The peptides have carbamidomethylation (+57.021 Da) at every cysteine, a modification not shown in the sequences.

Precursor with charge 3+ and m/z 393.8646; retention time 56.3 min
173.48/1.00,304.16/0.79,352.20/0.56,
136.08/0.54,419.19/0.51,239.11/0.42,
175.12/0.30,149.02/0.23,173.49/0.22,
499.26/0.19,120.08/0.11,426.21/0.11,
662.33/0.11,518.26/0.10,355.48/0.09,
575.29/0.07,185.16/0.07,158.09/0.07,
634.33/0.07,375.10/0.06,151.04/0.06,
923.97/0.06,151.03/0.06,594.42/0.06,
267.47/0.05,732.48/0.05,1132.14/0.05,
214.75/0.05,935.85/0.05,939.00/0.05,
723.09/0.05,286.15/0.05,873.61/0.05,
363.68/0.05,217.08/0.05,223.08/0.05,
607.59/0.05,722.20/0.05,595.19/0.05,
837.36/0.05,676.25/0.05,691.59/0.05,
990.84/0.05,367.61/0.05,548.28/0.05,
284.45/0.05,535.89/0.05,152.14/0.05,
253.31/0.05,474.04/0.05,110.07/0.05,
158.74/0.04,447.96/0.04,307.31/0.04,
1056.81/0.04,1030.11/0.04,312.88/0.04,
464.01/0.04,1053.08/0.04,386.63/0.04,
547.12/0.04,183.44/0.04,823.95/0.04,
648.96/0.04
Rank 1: THIFYVDER [high, 99%]
Mods: none; Chemical formula: C54H78N14O16; Theoretical neutral mass: 1178.5720 Da; Error: -0.0 ppm; Intensity explained: 50%; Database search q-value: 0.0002; From protein: 6-phosphogluconolactonase (CHLRE_01g034400v5, A0A2K3E6Y0); Protein positions: 171-179; Species: Chlamydomonas reinhardtii
Ions assigned: imm. H (110.07), imm. F (120.08), imm. Y (136.08), y1-NH3 (158.09), y1 (175.12), b2 (239.11), y2-H2O (286.15), y2 (304.16), b3 (352.20), y3 (419.19), b4 (499.26), y4 (518.26), a5 (634.33), b5 (662.33)

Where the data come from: Derived from Chlamydomonas reinhardtii. Recorded for this sample: material: soluble secretome of mating gametes; extract: SDS-PAGE gel slice, tryptic digest. The proteins underwent trypsin digestion. The fragmentation method was HCD, and the measurements were made on Orbitrap Fusion.